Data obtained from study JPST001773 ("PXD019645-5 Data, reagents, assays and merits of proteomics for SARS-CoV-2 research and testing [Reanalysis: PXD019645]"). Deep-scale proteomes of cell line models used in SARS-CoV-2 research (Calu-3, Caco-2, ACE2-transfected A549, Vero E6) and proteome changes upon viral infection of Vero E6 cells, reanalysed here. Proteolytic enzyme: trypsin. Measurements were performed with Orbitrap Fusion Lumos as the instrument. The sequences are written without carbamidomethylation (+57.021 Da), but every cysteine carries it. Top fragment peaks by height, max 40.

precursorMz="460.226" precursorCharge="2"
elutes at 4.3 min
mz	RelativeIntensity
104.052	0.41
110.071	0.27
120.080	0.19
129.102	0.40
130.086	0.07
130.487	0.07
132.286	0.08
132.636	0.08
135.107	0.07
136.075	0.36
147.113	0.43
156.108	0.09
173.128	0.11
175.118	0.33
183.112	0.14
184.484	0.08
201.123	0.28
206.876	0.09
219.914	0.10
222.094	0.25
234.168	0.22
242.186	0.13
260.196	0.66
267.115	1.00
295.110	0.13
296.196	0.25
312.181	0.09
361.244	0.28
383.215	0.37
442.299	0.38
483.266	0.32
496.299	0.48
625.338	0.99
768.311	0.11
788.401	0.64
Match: MYELAHR
Match confidence: 0.99
Modified residues: none
Formula: C40H62N12O11S
Theoretical neutral mass: 918.4382 Da
Cleavages seen: 6 of 6
Order not fixed by the main ion series: none
Ions assigned: 104.052 [imm(M)] | 110.071 [imm(H)] | 136.075 [imm(Y)] | 175.118 [y1] | 267.115 [a2] | 295.110 [b2] | 312.181 [y2] | 383.215 [y3] | 496.299 [y4] | 625.338 [y5] | 788.401 [y6]